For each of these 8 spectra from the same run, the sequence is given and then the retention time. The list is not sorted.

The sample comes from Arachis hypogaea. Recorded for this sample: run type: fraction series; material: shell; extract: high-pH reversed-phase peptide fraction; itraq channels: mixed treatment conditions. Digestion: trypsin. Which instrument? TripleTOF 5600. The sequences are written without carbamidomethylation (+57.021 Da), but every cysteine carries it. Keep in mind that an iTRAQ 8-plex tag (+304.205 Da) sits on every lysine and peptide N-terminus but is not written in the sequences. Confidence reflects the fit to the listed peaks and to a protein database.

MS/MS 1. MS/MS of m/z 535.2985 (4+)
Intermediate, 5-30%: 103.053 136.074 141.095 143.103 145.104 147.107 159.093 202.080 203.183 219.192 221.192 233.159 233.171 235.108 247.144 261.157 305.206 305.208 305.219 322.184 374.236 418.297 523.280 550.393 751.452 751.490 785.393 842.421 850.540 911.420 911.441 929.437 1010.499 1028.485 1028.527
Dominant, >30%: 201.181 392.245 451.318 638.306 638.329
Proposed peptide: SMDFGSVFLVSNVK
Conf.: firm, 99%
Fragment matches:
247.144	internal VF
261.157	internal FL
392.245	b1
451.318	y1
523.280	b2
550.393	y2
638.306	b3
751.452	y4
785.393	b4
850.540	y5
911.420	b6-H2O
929.437	b6
1010.499	b7-H2O
1028.485	b7
RT: 45.6 min

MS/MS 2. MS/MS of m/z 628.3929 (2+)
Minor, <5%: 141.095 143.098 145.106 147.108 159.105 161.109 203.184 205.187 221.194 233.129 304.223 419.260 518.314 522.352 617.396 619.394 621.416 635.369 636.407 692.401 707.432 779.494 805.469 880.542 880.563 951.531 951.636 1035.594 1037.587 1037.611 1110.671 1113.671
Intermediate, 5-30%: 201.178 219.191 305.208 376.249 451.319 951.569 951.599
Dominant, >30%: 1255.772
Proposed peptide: ATSAGLK
Conf.: firm, 99%
Fragment matches:
376.249	b1
451.319	y1
619.394	parent-H2O^2+
621.416	y3
635.369	b4
692.401	b5
779.494	y5
805.469	b6
880.542	y6
RT: 5.5 min

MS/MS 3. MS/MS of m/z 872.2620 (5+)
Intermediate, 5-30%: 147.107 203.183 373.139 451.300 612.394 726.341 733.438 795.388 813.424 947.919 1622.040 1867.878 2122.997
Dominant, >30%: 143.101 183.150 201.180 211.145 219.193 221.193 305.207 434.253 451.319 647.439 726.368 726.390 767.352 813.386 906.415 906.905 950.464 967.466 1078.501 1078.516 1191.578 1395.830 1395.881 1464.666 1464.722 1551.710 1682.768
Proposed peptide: EYESHQLSGESMETPLLQDQELLGDSGKPVK
Conf.: firm, 99%
Fragment matches:
183.150	internal PL-CO
211.145	internal PL
434.253	b1
451.319	y1
612.394	y6^2+
647.439	y3
726.368	b3
767.352	b11-H2O^2+
795.388	b4-H2O
813.386	b4
906.415	b13^2+
947.919	b14-H2O^2+
950.464	b5
1078.516	b6
1191.578	b7
1395.830	y8
1464.666	b10
1551.710	b11
1622.040	y10
1682.768	b12
2122.997	b16
RT: 32.6 min

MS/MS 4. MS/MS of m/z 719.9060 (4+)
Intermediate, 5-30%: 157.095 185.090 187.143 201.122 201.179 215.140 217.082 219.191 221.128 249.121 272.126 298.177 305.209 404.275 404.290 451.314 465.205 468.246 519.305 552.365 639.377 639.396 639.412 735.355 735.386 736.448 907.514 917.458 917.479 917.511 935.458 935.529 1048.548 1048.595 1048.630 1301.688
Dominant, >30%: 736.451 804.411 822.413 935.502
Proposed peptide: VDTDSIISTTLTFTDIIPSTK
Conf.: firm, 99%
Fragment matches:
185.090	internal PS
187.143	internal TL-CO
201.122	internal SI
215.140	internal TL
217.082	internal DT
221.128	internal TF-CO
249.121	internal TF
298.177	internal IPS
404.275	b1
451.314	y1
519.305	b2
552.365	y2
639.396	y3
735.386	b4
736.451	y4
804.411	b5-H2O
822.413	b5
917.479	b6-H2O
935.502	b6
1048.595	b7
RT: 56.5 min

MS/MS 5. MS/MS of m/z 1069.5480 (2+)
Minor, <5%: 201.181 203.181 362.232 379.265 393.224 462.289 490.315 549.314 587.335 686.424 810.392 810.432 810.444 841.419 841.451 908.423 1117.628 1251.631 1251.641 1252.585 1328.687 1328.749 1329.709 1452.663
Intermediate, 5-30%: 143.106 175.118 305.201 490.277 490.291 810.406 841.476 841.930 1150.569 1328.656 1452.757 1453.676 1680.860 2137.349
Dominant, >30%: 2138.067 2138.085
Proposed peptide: GQPVSNTPQDSSSGVAFR
Conf.: firm, 99%
Fragment matches:
175.118	y1
362.232	b1
393.224	y3
462.289	a2
490.291	b2
549.314	y5
587.335	b3
686.424	b4
810.406	y8
908.423	y9-NH3
1328.687	b10
1452.663	y14
2138.067	parent
RT: 9.4 min

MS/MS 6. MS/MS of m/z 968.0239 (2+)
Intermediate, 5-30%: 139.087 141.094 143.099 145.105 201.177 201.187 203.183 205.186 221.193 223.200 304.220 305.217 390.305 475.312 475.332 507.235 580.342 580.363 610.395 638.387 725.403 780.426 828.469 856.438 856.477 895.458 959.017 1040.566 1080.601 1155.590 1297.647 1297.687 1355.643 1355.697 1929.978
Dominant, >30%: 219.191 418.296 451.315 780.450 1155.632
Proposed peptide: IGYSMIADAEEK
Conf.: firm, 99%
Fragment matches:
390.305	a1
418.296	b1
451.315	y1
475.312	b2
580.363	y2
610.395	a3
638.387	b3
725.403	b4
780.450	y4
856.438	b5
895.458	y5
959.017	parent-H2O^2+
1040.566	b7
1155.590	b8
1297.647	y9
1355.697	b10
RT: 32.8 min

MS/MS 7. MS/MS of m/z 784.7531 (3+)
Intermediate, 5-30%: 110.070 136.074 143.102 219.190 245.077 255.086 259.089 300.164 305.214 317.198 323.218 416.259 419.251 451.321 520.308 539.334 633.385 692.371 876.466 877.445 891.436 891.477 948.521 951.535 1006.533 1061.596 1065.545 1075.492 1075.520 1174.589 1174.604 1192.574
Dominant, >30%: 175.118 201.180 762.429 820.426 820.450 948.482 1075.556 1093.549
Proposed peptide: NTIEDESVVLGAGAFEVAAR
Conf.: firm, 99%
Fragment matches:
175.118	y1
245.077	internal ED
300.164	y3-NH3
305.214	cleaved tag
317.198	y3
416.259	y4
419.251	b1
520.308	b2
633.385	b3
692.371	y6
762.429	b4
820.426	y8
877.445	b5
891.477	y9
948.482	y10
1075.520	b7-H2O
1093.549	b7
1174.589	b8-H2O
RT: 46.1 min

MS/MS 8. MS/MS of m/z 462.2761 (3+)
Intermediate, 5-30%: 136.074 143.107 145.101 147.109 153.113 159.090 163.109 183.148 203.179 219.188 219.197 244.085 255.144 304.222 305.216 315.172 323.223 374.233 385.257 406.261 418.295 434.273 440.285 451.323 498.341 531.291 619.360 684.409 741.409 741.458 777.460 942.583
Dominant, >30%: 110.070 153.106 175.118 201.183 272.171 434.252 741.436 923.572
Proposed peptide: EPLGGEIIPR
Conf.: firm, 99%
Fragment matches:
175.118	y1
255.144	y2-NH3
272.171	y2
305.216	cleaved tag
385.257	y3
406.261	a1
434.252	b1
498.341	y4
684.409	y6
741.436	y7
RT: 21.8 min